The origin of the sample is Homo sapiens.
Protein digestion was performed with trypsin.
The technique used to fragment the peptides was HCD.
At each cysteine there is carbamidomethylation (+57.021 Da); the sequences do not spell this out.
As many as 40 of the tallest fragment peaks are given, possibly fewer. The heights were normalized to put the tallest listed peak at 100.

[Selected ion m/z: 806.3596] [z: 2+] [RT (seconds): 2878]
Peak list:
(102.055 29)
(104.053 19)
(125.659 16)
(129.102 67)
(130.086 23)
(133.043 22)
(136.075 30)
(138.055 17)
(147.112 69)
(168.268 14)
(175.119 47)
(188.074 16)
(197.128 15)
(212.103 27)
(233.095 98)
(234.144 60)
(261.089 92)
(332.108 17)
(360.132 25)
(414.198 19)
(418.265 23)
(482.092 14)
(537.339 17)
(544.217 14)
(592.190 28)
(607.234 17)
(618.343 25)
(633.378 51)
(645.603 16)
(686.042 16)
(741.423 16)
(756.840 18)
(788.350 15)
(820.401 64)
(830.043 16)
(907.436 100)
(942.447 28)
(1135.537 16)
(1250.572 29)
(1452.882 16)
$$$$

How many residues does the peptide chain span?
15 residues.

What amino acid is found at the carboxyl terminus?
Lysine, written K.

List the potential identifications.
METDDLSSN[+0.9840]AEAISK
Posterior probability: 99%

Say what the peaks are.
m/z 907.436: y9
m/z 233.095: a2
m/z 261.089: b2
m/z 147.112: y1
m/z 129.102: y1-H2O
m/z 820.401: y8
m/z 234.144: y2
m/z 102.055: imm(E)
m/z 1250.572: y12
m/z 592.190: b5
m/z 618.343: y6
m/z 418.265: y4
m/z 130.086: y1-NH3
m/z 104.053: imm(M)
m/z 332.108: internal TDD
m/z 1135.537: y11

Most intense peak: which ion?
The signal at m/z 907.436 corresponds to y9, namely the last 9 residues (SSNAEAISK), charge 1+.

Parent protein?
Myosin-8 (MYH8, P13535), residues 1229 to 1243.